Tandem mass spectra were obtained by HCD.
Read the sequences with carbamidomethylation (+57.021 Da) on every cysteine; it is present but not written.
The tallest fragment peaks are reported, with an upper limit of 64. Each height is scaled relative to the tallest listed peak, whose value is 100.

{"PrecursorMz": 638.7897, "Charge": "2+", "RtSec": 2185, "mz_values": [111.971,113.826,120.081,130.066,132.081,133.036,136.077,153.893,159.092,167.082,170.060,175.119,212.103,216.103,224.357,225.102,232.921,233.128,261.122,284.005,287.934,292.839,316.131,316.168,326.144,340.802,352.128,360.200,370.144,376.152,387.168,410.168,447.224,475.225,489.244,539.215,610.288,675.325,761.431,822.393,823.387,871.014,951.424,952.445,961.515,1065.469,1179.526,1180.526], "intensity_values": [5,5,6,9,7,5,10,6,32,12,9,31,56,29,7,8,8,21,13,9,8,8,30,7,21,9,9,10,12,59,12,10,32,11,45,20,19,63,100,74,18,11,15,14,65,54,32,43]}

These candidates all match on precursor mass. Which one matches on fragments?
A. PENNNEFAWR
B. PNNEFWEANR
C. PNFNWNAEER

Candidate B. b and y ions matched to peaks: 3 for A, 10 for B and 4 for C.

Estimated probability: 0.99
Fragment ions:
- 120.081: imm. F
- 159.092: imm. W
- 175.119: y1
- 212.103: b2
- 326.144: b3
- 360.200: y3
- 387.168: int(WEA)
- 489.244: y4
- 675.325: y5
- 822.393: y6
- 951.424: y7
- 1065.469: y8
- 1179.526: y9
- 1180.526: y9 isotope